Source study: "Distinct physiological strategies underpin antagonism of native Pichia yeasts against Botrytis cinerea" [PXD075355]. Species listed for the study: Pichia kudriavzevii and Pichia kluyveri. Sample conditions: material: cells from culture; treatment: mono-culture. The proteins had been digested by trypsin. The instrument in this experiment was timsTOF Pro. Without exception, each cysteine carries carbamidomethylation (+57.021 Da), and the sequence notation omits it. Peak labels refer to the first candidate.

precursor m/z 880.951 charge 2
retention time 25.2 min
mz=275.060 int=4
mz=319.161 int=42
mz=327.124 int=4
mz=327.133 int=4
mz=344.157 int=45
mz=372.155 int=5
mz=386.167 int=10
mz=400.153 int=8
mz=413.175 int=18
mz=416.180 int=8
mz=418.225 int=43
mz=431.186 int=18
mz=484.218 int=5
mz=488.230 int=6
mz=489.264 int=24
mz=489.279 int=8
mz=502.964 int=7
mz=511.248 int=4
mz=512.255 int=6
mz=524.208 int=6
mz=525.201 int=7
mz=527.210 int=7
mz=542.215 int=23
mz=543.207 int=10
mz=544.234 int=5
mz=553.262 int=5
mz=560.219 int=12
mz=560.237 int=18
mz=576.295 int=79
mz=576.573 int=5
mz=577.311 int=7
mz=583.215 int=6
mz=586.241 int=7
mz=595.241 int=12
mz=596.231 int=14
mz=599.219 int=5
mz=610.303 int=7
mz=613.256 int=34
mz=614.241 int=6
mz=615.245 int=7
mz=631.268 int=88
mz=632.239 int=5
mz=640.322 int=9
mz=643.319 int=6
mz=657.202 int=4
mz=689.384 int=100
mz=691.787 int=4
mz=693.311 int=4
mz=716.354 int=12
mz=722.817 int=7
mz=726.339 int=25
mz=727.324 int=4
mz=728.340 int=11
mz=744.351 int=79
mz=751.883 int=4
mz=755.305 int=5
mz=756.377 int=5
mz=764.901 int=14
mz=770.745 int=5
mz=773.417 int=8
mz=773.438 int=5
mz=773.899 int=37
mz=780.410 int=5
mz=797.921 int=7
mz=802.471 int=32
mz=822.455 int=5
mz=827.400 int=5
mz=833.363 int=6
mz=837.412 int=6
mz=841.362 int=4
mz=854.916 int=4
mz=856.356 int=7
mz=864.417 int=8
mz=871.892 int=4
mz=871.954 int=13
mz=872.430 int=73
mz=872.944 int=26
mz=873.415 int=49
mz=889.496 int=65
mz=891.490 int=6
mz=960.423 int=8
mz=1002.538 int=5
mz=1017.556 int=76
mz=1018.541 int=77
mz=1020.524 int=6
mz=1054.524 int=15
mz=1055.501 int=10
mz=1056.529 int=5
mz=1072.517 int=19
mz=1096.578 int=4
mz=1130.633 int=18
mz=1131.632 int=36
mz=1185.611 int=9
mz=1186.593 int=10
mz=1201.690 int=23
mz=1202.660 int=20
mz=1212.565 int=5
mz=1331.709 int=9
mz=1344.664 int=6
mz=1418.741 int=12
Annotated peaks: y3 +GDK at 319.161, y4 +V at 418.225, y5 +A at 489.264, y6 +S at 576.295, y7 +I at 689.384, y8 +I at 802.471, y9 +S at 889.496, y10 +Q at 1017.556, y11 +I at 1130.633, y12 +A at 1201.690, y15 2+ +QSE at 773.417, b3 +SQQ at 344.157, b4 +S at 431.186, b5 +E at 560.237, b6 +A at 631.268, b7 +I at 744.351, b10 +QSI at 1072.517, b11 +I at 1185.611, y15-NH3 2+ at 764.901, b3-NH3 at 327.133, b4-H2O at 413.175, b5-H2O at 542.215, b5-NH3 at 543.207, b6-H2O at 613.256, b6-NH3 at 614.241, b7-H2O at 726.339, b7-NH3 at 727.324, b10-H2O at 1054.524, b10-NH3 at 1055.501, a7 at 716.354, parent-H2O 2+ at 871.954, parent-NH3 2+ at 872.430, int(QSEA) at 416.180
ID: SQQSEAIQSIISAVGDK - 99%
Intensity explained: 62%
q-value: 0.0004
Organism: Pichia kluyveri
Observed mass: 1759.887 Da
Residues the ladder does not order: S1-Q2, G15-K17